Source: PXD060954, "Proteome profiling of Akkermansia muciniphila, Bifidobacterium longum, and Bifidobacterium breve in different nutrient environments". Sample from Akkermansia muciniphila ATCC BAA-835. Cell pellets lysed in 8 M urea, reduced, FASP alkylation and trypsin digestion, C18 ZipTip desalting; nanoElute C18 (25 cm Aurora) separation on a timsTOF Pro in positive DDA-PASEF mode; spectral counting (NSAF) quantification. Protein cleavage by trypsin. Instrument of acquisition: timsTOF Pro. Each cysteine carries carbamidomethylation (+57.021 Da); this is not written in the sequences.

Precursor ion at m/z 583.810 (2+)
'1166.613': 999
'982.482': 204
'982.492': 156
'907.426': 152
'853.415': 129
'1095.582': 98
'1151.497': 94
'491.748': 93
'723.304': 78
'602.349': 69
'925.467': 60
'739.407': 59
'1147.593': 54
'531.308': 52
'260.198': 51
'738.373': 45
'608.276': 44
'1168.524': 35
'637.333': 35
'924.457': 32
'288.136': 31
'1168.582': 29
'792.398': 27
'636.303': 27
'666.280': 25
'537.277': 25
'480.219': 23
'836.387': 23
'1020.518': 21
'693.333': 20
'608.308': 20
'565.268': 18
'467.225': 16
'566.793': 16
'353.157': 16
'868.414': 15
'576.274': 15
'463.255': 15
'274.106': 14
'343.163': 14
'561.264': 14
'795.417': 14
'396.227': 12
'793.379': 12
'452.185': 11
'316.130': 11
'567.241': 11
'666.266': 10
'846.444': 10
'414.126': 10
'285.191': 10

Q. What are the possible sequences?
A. AIGADHAGVDLK (99%)

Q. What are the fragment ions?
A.
260.198,y2
531.308,y5
602.349,y6
739.407,y7
925.467,y9
982.492,y10
491.748,y10++
1095.582,y11
565.268,b6
636.303,b7
693.333,b8
792.398,b9
907.426,b10
1020.518,b11
537.277,a6
608.308,a7
1166.613,prec

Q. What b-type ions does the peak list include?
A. b6, b7, b8, b9, b10 and b11.

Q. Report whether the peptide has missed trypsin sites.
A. None present.

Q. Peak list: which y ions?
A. y2, y5, y6, y7, y9, y10 and y11.